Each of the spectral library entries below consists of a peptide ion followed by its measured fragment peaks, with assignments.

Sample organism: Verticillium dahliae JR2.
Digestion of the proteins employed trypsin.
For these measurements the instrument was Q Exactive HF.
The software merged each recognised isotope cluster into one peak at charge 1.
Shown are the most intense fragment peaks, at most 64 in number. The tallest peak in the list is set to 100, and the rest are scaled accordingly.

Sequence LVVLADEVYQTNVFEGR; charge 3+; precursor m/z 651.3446
136.076, 67% [imm(Y)]
143.117, 3%
157.134, 4% [LA-CO internal]
158.093, 5% [y1-NH3]
175.119, 7% [y1]
181.097, 11% [y3 2+]
185.129, 6% [LA internal]
185.165, 100% [a2]
187.072, 15% [AD internal]
213.160, 94% [b2]
216.097, 6% [TN internal]
217.081, 4% [DE-CO internal]
227.067, 5% [DE-H2O internal]
228.134, 13%
229.118, 7% [EV internal]
230.078, 4%
232.141, 39% [y2]
245.077, 23% [DE internal]
267.208, 4%
284.199, 4% [VLA internal]
292.129, 14% [YQ internal]
300.155, 13% [LAD internal]
312.230, 31% [b3]
316.114, 23% [ADE internal]
344.148, 23% [DEV internal]
359.030, 5%
361.182, 18% [y3]
383.267, 5% [VVLA internal]
397.171, 3%
399.221, 4% [VLAD internal]
415.181, 13% [ADEV internal]
429.200, 15% [LADE internal]
440.262, 11%
488.332, 3%
491.218, 4% [y4-NH3]
508.252, 85% [y4]
528.266, 15%
537.316, 40%
574.196, 4%
607.322, 39% [y5]
611.376, 4% [b6]
627.333, 19%
704.332, 5% [y6-NH3]
707.419, 4%
712.419, 3%
721.366, 51% [y6]
728.468, 3%
740.420, 13% [b7]
741.411, 4%
799.497, 4%
822.411, 89% [y7]
916.420, 5%
932.438, 12%
933.449, 25% [y8-NH3]
950.467, 46% [y8]
1078.499, 4%
1079.489, 4%
1095.505, 33%
1097.520, 6%
1113.525, 36% [y9]
1114.545, 26%
1212.590, 4% [y10]
1346.265, 6%
1346.648, 6%
Match confidence: 0.99

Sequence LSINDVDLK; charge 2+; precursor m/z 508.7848
72.082, 2% [imm(V)]
81.045, 1%
82.705, 1%
84.045, 1%
84.081, 9% [imm(K-NH3)]
86.097, 100% [imm(L/I)]
110.072, 2%
115.581, 1%
120.081, 6%
125.108, 2%
129.103, 14% [y1-H2O]
130.087, 6% [y1-NH3]
136.076, 13%
143.118, 1%
147.113, 13% [y1]
147.876, 1%
155.118, 4%
173.129, 35% [a2]
175.363, 1%
183.113, 5% [b2-H2O]
185.165, 2%
187.145, 1%
192.102, 4%
197.128, 1%
201.124, 20% [b2]
215.139, 1%
228.135, 4% [IN internal]
230.078, 6% [ND internal]
237.123, 2%
242.186, 2% [y2-H2O]
247.109, 1%
260.197, 27% [y2]
296.197, 4% [b3-H2O]
329.145, 4% [NDV internal]
330.130, 4% [DVD internal]
343.160, 5% [IND internal]
375.224, 15% [y3]
397.205, 1%
430.192, 2% [SIND internal]
444.172, 11% [NDVD internal]
474.295, 7% [y4]
511.249, 1%
529.257, 2%
557.256, 6%
589.320, 7% [y5]
644.286, 2%
670.462, 1%
686.339, 4% [y6-NH3]
703.364, 26% [y6]
816.447, 14% [y7]
903.481, 19% [y8]
Match confidence: 0.99

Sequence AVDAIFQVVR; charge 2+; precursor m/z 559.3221
86.097, 18% [imm(L/I)]
115.087, 2%
120.081, 6% [imm(F)]
129.102, 2%
133.086, 2%
143.118, 100% [a2]
157.133, 2% [AI-CO internal]
158.093, 2% [y1-NH3]
159.076, 2% [DA-CO internal]
162.829, 1%
171.113, 43% [b2]
171.149, 5% [VV-CO internal]
175.119, 20% [y1]
185.128, 2% [AI internal]
187.071, 6% [DA internal]
187.107, 2% [VD-CO internal]
199.144, 2% [VV internal]
201.123, 5%
214.154, 1%
215.102, 6% [VD internal]
215.139, 1%
229.118, 2%
257.161, 4% [y2-NH3]
258.109, 2%
272.160, 2%
274.187, 6% [y2]
276.134, 7% [FQ internal]
277.216, 2%
286.140, 65% [b3]
300.156, 9% [DAI internal]
314.132, 4%
314.171, 5%
329.181, 8% [a4]
354.201, 1%
356.229, 2% [y3-NH3]
357.176, 25% [b4]
371.191, 5%
373.255, 9% [y3]
375.202, 5% [FQV internal]
379.208, 2%
389.218, 2% [IFQ internal]
399.213, 1%
424.255, 2%
442.267, 1% [a5]
450.247, 7%
470.261, 2% [b5]
501.314, 17% [y4]
506.275, 2%
521.282, 12%
575.278, 1%
577.303, 5%
589.353, 1%
634.369, 8%
648.382, 96% [y5]
649.271, 2%
721.403, 16%
761.468, 39% [y6]
803.478, 1%
832.503, 36% [y7]
834.480, 5%
918.506, 2%
947.531, 86% [y8]
949.519, 11%
1020.545, 3%
Match confidence: 0.99

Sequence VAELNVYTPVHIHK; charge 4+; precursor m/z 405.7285
119.050, 5%
120.081, 9%
129.103, 43% [y1-H2O]
130.029, 4%
130.086, 8% [y1-NH3]
134.389, 4%
136.076, 100% [imm(Y)]
141.103, 10%
143.118, 27% [a2]
147.113, 10% [y1]
156.077, 6%
169.134, 21% [PV-CO internal]
171.113, 38% [b2]
173.093, 8% [AE-CO internal]
175.120, 7%
186.125, 7%
187.143, 6%
192.103, 29%
197.129, 23% [PV internal]
201.087, 7% [AE internal]
201.124, 4%
212.100, 4%
215.140, 7%
225.124, 7%
228.135, 9% [LN internal]
230.258, 4%
237.124, 19% [YT-CO internal]
240.136, 5%
245.157, 4%
251.150, 9% [HI internal]
265.120, 6% [YT internal]
266.161, 24% [y2-H2O]
266.773, 4%
282.181, 6%
284.172, 21% [y2]
288.202, 6%
300.156, 35% [b3]
334.188, 8% [PVH internal]
356.718, 7%
357.177, 5% [ELN internal]
365.720, 15% [y6 2+]
378.215, 6%
385.240, 4%
397.256, 8% [y3]
447.270, 6% [PVHI internal]
466.914, 4%
470.307, 6%
482.260, 5%
516.301, 4% [y4-H2O]
527.280, 5% [b5]
534.315, 16% [y4]
584.316, 4%
633.382, 16% [y5]
730.433, 47% [y6]
968.492, 5%
1150.803, 5%
4061.327, 15%
Match confidence: 0.99

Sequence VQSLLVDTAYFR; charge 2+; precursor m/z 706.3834
117.102, 22%
120.081, 8% [imm(F)]
129.102, 2%
136.076, 3% [imm(Y)]
173.128, 3% [SL-CO internal]
175.120, 12% [y1]
185.166, 3%
194.081, 4%
198.088, 3% [QS-H2O internal]
199.492, 2%
200.142, 2% [a2]
201.123, 4% [SL internal]
211.108, 15% [b2-NH3]
216.097, 4% [QS internal]
222.903, 2%
228.134, 33% [b2]
244.094, 8%
280.129, 2%
294.143, 3%
297.156, 21% [b3-H2O]
305.162, 4% [y2-NH3]
311.172, 4%
314.208, 3% [SLL internal]
315.167, 22% [b3]
322.186, 3% [y2]
397.243, 2%
409.229, 10%
410.237, 11% [b4-H2O]
425.235, 2%
472.279, 2%
485.247, 3% [y3]
529.300, 4%
541.330, 2% [b5]
556.290, 4% [y4]
647.628, 2%
657.334, 41% [y5]
746.984, 2%
772.365, 34% [y6]
871.433, 50% [y7]
965.479, 3%
984.513, 51% [y8]
1097.600, 18% [y9]
1140.575, 2%
1166.613, 2% [y10-H2O]
1184.631, 100% [y10]
1295.631, 3%
1334.903, 4%
1335.268, 3%
Match confidence: 0.99